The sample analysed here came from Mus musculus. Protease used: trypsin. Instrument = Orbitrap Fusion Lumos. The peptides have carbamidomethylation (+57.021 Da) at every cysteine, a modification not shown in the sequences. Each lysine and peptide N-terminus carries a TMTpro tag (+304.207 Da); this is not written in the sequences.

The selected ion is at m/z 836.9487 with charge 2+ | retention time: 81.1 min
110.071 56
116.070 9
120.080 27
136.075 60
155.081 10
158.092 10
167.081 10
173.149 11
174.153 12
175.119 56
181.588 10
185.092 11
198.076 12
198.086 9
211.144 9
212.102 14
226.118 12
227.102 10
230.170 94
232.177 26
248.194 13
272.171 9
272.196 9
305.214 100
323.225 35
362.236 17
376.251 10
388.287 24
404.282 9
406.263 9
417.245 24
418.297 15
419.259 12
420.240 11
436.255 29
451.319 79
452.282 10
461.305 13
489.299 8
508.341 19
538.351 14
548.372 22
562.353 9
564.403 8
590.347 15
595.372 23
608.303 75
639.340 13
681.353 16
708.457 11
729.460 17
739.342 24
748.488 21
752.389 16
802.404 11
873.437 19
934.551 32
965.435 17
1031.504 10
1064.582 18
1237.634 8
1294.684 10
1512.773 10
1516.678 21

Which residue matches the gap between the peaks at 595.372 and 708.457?
For a gap of 113.085, the match is leucine or isoleucine (L/I), with residue mass 113.084.

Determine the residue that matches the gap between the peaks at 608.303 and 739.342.
Gap 131.039: methionine (M), residue mass 131.040.

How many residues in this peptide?
10 amino acid residues.

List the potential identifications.
MGDMPELSGK (very high, 99%)

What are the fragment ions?
tag ion 305.214
b1 436.255
y1 451.319
y2 508.341
y3 595.372
b3 608.303
y4 708.457
b4 739.342
y6 934.551
b6 965.435
y9 1237.634